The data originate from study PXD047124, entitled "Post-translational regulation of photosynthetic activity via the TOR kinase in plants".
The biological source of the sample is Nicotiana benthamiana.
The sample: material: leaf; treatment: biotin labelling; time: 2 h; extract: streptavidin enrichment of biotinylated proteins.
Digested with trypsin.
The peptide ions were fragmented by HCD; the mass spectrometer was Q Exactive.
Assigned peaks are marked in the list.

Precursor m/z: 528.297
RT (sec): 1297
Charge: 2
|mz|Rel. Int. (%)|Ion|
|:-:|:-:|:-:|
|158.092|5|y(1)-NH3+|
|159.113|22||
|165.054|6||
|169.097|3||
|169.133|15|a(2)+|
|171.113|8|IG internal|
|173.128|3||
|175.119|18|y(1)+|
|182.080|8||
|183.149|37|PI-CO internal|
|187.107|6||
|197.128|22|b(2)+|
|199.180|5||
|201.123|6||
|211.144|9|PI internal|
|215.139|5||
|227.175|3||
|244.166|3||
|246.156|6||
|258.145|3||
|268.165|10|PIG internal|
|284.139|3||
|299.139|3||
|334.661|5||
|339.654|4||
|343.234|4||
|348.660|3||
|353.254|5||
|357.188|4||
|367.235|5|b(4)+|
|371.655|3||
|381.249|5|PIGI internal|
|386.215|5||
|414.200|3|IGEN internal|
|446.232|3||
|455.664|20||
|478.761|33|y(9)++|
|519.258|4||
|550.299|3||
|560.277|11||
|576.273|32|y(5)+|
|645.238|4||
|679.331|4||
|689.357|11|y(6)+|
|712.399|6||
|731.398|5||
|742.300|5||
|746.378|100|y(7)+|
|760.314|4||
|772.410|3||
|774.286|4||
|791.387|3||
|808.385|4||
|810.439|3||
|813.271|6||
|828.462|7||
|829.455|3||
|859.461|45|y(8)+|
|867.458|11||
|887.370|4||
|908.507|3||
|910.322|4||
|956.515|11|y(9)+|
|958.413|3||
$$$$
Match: VPIGIGENTR [high, 99%]
Mods: none | Elemental formula: C45H78N14O15 | Theoretical neutral mass: 1054.5771 Da | Share of listed intensity explained: 60% | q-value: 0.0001 | Measured neutral mass: 1054.579 Da